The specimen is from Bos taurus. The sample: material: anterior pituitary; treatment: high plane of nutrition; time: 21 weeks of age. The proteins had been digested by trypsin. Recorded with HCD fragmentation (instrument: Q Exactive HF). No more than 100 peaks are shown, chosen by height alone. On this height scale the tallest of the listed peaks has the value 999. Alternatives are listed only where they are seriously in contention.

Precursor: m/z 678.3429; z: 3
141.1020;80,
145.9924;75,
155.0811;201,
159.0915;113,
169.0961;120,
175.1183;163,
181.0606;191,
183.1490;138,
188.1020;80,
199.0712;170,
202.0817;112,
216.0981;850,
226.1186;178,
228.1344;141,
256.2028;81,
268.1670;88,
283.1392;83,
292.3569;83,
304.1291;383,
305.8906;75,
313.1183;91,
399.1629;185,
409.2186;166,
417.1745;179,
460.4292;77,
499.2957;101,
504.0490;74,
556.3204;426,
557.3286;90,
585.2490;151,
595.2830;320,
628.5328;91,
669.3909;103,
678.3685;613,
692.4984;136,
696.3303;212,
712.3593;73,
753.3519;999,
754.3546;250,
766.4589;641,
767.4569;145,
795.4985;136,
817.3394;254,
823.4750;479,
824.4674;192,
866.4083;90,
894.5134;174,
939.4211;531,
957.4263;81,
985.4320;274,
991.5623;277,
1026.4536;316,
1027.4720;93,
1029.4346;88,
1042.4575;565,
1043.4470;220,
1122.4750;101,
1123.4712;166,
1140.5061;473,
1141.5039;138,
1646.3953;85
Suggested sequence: (+57.02)-SGDRGETGPAGPAGPIGPVGAR
Match probability: 0.45
Competing matches: none
Measured neutral mass: 2032.007 Da
Explained peaks:
175.1183: y1
202.0817: b2
226.1186: GPA internal
228.1344: VGA internal
268.1670: GPI internal
283.1392: GPAG internal
499.2957: y5
556.3204: y6
557.3286: y6 iso1
766.4589: y8
767.4569: y8 iso1
817.3394: b8
823.4750: y9
894.5134: y10
985.4320: b10
991.5623: y11
1042.4575: b11
1122.4750: b12-NH3